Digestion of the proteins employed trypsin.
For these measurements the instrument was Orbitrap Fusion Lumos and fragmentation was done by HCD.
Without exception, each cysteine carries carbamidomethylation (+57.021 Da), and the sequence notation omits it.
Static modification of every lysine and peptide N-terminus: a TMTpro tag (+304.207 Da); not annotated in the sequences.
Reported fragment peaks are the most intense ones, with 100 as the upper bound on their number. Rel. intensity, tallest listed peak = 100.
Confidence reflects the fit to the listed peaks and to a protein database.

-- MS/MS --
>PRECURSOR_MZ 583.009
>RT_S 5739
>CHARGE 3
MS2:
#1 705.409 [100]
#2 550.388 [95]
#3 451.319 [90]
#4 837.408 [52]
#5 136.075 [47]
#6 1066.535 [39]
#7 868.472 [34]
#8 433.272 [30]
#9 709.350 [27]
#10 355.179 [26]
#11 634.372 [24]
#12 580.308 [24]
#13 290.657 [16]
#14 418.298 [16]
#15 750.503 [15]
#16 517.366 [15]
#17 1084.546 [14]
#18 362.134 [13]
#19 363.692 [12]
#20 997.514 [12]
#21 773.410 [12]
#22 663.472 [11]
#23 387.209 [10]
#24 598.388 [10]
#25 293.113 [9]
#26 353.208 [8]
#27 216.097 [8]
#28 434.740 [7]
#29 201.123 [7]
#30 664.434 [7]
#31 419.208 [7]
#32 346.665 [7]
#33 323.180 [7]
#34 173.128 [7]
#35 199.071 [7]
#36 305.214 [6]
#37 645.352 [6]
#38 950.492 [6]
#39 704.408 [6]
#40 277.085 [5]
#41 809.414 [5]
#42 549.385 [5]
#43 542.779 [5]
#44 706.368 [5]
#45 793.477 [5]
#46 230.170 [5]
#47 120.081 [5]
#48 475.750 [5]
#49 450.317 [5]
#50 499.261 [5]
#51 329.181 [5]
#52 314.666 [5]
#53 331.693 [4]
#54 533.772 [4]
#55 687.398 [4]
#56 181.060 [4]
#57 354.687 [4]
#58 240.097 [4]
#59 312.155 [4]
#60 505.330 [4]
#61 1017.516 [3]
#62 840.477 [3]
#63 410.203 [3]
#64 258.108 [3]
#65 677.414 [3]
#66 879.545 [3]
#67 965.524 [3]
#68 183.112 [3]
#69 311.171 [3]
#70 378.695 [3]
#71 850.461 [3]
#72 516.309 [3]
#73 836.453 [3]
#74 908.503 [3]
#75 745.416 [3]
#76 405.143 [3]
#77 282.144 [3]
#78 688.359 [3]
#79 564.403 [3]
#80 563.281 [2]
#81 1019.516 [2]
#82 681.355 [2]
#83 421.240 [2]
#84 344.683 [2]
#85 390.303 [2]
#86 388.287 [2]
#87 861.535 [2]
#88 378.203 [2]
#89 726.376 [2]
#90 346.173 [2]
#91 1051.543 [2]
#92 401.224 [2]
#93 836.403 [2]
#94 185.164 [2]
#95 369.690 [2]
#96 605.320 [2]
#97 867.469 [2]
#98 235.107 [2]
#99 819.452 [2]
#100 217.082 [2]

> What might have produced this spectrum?
ISEAYESLVK (99%)

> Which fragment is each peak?
136.075 (immonium Y); 173.128 (int. SL-CO); 183.112 (int. SL-H2O); 199.071 (int. SE-H2O); 201.123 (int. SL); 217.082 (int. SE); 235.107 (int. AY); 293.113 (int. YE); 305.214 (whole tag); 390.303 (a1); 418.298 (b1); 451.319 (y1); 505.330 (b2); 550.388 (y2); 634.372 (b3); 663.472 (y3); 677.414 (a4); 687.398 (b4-H2O); 705.409 (b4); 750.503 (y4); 840.477 (a5); 850.461 (b5-H2O); 861.535 (y5-H2O); 868.472 (b5); 879.545 (y5); 997.514 (b6); 1066.535 (b7-H2O); 1084.546 (b7)

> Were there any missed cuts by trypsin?
Missed cleavages: none.

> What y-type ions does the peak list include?
y1, y2, y3, y4 and y5.